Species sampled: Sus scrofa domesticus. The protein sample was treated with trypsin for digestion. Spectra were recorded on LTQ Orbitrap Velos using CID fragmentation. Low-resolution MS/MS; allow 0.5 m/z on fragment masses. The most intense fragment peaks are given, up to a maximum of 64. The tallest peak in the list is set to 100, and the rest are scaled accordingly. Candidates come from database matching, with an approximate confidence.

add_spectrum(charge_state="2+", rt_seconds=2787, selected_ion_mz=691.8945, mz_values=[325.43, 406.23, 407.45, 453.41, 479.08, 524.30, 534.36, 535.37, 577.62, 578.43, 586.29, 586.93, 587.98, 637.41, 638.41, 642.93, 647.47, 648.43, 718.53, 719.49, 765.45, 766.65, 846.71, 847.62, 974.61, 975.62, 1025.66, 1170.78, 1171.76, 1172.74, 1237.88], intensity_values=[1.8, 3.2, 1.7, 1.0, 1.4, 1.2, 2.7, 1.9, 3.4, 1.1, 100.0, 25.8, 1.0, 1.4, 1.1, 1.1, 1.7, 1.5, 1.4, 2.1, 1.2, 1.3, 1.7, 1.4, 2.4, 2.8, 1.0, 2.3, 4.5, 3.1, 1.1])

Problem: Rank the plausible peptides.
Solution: VIPVQQAIQMQK [very strong]

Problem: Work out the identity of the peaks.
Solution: y3 = 406.23 | y4 = 534.36 | y10^2 = 586.29 | b7-NH3 = 719.49 | y8 = 974.61 | y10 = 1170.78

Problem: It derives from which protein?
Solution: Uncharacterized protein (A0A8D0JYD7), residues 14 to 25.